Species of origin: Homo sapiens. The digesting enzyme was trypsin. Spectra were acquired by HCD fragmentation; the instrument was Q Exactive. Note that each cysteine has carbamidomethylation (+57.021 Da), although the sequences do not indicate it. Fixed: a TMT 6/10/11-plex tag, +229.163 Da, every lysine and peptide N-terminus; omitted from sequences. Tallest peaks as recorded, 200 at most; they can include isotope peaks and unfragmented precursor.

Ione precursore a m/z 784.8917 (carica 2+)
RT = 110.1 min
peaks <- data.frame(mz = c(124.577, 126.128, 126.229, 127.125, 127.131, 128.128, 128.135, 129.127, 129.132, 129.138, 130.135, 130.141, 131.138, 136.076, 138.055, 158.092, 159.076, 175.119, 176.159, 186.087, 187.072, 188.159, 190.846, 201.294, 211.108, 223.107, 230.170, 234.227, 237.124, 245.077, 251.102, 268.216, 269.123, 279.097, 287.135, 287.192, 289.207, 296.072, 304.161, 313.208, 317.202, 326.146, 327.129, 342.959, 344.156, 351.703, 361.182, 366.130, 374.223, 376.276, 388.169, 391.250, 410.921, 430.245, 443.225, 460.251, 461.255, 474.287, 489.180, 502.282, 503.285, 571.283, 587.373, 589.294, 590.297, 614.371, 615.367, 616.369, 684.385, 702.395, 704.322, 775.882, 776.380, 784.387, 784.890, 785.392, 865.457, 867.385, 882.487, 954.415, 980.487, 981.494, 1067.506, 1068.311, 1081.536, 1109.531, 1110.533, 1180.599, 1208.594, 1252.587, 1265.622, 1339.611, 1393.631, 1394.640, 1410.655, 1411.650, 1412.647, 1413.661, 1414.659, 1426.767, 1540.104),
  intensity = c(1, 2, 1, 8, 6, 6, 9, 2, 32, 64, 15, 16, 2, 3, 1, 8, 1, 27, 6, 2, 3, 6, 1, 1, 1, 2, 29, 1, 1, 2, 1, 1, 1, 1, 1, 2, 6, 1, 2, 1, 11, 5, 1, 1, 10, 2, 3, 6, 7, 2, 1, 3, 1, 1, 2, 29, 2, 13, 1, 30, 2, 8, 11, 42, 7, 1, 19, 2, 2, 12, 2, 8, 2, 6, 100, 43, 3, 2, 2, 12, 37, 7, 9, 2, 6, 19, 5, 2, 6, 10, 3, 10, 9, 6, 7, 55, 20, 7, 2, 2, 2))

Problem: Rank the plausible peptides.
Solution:
#1 SGQISYDEVGER (almost certain)

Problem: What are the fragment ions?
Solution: 175.119 is y1 +R, 304.161 is y2 +E, 361.182 is y3 +G, 460.251 is y4 +V, 589.294 is y5 +E, 704.322 is y6 +D, 867.385 is y7 +Y, 954.415 is y8 +S, 1067.506 is y9 +I, 1252.587 is y11 +GQ, 317.202 is b1 +S, 374.223 is b2 +G, 502.282 is b3 +Q, 615.367 is b4 +I, 702.395 is b5 +S, 865.457 is b6 +Y, 980.487 is b7 +D, 1109.531 is b8 +E, 1208.594 is b9 +V, 1265.622 is b10 +G, 158.092 is y1-NH3, 287.135 is y2-NH3, 344.156 is y3-NH3, 443.225 is y4-NH3, 571.283 is y5-H2O, 684.385 is b5-H2O, 289.207 is a1, 474.287 is a3, 587.373 is a4, 1081.536 is a8, 1180.599 is a9, 775.882 is prec-H2O++, 784.890 is prec++, 159.076 is internal-GE-CO, 186.087 is internal-GQ, 187.072 is internal-GE, 223.107 is internal-SY-CO, 245.077 is internal-DE, 251.102 is internal-SY, 279.097 is internal-YD, 366.130 is internal-SYD, 136.076 is Imm-Y, 230.170 is cleaved tag, 126.128 is reporter ion, 127.125 is reporter ion, 127.131 is reporter ion, 128.128 is reporter ion, 128.135 is reporter ion, 129.127 is reporter ion, 129.132 is reporter ion, 129.138 is reporter ion, 130.135 is reporter ion, 130.141 is reporter ion, 131.138 is reporter ion, 461.255 is y4 isotope, 503.285 is b3 isotope, 590.297 is y5 isotope, 616.369 is b4 isotope, 776.380 is prec-H2O++ isotope, 785.392 is prec++ isotope, 981.494 is b7 isotope, 1110.533 is b8 isotope

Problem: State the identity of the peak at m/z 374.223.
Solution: The peak at m/z 374.223 belongs to b2, i.e. the first 2 residues (SG), charge 1+.

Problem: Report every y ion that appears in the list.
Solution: y1, y2, y3, y4, y5, y6, y7, y8, y9 and y11.

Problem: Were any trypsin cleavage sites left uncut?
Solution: No missed sites.

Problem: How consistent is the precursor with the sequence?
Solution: Taking 784.8913 as the calculated m/z, the error equals +0.5 ppm.